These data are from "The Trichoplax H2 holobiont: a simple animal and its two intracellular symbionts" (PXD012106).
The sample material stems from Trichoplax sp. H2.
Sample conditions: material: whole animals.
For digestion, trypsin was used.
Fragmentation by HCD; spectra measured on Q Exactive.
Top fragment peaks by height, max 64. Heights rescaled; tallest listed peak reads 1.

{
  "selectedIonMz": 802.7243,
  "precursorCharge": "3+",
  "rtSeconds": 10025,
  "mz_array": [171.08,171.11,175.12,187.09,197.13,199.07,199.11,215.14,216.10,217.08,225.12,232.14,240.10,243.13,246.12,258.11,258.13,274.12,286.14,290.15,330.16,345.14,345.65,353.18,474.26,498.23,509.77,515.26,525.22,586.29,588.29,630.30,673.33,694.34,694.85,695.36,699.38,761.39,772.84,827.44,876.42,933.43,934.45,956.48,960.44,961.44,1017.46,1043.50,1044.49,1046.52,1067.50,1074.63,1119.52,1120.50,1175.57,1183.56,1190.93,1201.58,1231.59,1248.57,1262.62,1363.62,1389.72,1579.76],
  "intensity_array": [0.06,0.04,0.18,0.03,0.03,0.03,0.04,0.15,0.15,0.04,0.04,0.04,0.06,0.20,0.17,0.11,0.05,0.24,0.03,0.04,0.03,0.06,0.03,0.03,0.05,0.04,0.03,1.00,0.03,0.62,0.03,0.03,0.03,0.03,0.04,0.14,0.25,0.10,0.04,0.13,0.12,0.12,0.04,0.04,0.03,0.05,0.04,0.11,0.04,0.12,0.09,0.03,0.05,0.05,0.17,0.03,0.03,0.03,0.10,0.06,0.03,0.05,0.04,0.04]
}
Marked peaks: [(175.12, "y(1) +R"), (290.15, "y(2) +D"), (515.26, "y(4) +PQ"), (258.13, "y(4)²⁺"), (586.29, "y(5) +A"), (699.38, "y(6) +L"), (827.44, "y(7) +Q"), (956.48, "y(8) +E"), (1043.50, "y(9) +S"), (1231.59, "y(11) +ST"), (761.39, "b(6)"), (876.42, "b(7) +D"), (933.43, "b(8) +G"), (1046.52, "b(9) +L"), (1175.57, "b(10) +E"), (588.29, "b(10)²⁺"), (1262.62, "b(11) +S"), (498.23, "y(4)-NH3"), (630.30, "b(5)-H2O"), (673.33, "b(12)-H2O²⁺"), (171.11, "int GL"), (199.07, "int ES-H2O"), (215.14, "int LE-CO"), (217.08, "int ES"), (225.12, "int LE-H2O"), (240.10, "int EQ-H2O"), (243.13, "int LE"), (258.11, "int EQ"), (330.16, "int LES"), (345.14, "int SEQ")]
Likeliest peptide: AYREQIDGLESTSEQLAPQDR
ID confidence: 99%
Modifications: none
Chemical formula: C100H160N30O39
Theoretical neutral mass: 2405.1459 Da
Mass error: +2.1 ppm
Explained intensity: 68%
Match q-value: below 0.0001
Protein match: Spectrin beta chain (TRIADDRAFT_32414, B3SAT8)
Observed mass: 2405.151 Da